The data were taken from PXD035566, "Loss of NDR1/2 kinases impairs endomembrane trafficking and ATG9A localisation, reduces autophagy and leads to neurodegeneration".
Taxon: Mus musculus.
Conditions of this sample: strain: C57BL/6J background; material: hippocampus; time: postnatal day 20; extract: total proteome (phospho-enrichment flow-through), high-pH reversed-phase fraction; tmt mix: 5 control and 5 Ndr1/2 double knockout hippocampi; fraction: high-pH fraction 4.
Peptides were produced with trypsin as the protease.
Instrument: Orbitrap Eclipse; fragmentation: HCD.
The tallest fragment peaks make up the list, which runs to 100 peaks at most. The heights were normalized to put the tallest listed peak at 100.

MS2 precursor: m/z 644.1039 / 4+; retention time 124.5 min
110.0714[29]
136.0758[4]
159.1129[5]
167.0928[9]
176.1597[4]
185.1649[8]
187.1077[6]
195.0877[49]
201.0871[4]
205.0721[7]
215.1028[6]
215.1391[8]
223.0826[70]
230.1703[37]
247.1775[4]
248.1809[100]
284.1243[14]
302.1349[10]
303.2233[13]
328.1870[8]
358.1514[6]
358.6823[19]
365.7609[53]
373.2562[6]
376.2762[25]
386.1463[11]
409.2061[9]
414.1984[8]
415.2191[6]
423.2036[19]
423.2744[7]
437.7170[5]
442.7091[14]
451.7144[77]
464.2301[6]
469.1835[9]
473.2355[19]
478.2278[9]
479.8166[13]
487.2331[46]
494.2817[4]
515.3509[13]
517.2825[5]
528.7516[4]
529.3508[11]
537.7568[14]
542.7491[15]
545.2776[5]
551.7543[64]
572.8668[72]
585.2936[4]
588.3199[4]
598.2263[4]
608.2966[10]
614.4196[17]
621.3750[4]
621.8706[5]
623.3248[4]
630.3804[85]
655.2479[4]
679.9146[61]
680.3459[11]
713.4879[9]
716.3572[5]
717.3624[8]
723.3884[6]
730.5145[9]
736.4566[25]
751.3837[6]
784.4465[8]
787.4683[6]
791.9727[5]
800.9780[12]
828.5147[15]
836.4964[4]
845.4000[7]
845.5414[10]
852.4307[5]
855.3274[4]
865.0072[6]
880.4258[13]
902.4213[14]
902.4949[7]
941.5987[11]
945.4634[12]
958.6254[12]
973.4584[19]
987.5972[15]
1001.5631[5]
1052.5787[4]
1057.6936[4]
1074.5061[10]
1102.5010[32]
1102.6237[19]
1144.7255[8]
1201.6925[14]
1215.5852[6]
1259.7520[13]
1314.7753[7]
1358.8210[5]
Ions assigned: 376.2762 -> y1 | 730.5145 -> y4 | 365.7609 -> y4++ | 845.5414 -> y5 | 423.2744 -> y5++ | 958.6254 -> y6 | 479.8166 -> y6++ | 1057.6936 -> y7 | 529.3508 -> y7++ | 1144.7255 -> y8 | 572.8668 -> y8++ | 1259.7520 -> y9 | 630.3804 -> y9++ | 1358.8210 -> y10 | 679.9146 -> y10++ | 736.4566 -> y11++ | 800.9780 -> y12++ | 836.4964 -> y13++ | 865.0072 -> y14++ | 716.3572 -> b4 | 358.6823 -> b4++ | 845.4000 -> b5 | 423.2036 -> b5++ | 902.4213 -> b6 | 451.7144 -> b6++ | 973.4584 -> b7 | 487.2331 -> b7++ | 1102.5010 -> b8 | 551.7543 -> b8++ | 1215.5852 -> b9 | 608.2966 -> b9++ | 515.3509 -> y2-NH3 | 614.4196 -> y3-NH3 | 713.4879 -> y4-NH3 | 828.5147 -> y5-NH3 | 941.5987 -> y6-NH3 | 621.3750 -> y9-H2O++ | 621.8706 -> y9-NH3++ | 791.9727 -> y12-H2O++ | 414.1984 -> b5-H2O++ | 442.7091 -> b6-H2O++ | 478.2278 -> b7-H2O++ | 542.7491 -> b8-H2O++ | 945.4634 -> a7 | 1074.5061 -> a8 | 159.1129 -> int SV-CO | 187.1077 -> int SV | 201.0871 -> int AE | 215.1028 -> int VD | 284.1243 -> int VDS-H2O | 302.1349 -> int VDS | 328.1870 -> int LVD | 415.2191 -> int LVDS | 110.0714 -> Imm-H | 136.0758 -> Imm-Y | 230.1703 -> tag ion
ID: [+229.1629]-GHYT[+27.9949]EGAELVDSVLDVVRK[+229.1629], 0.85; else other, 0.15
Formula: C108[13C]8H187N27[15N]2O36; Monoisotopic mass: 2572.3903 Da; Precursor mass error: -1.5 ppm; Measured neutral mass: 2572.386 Da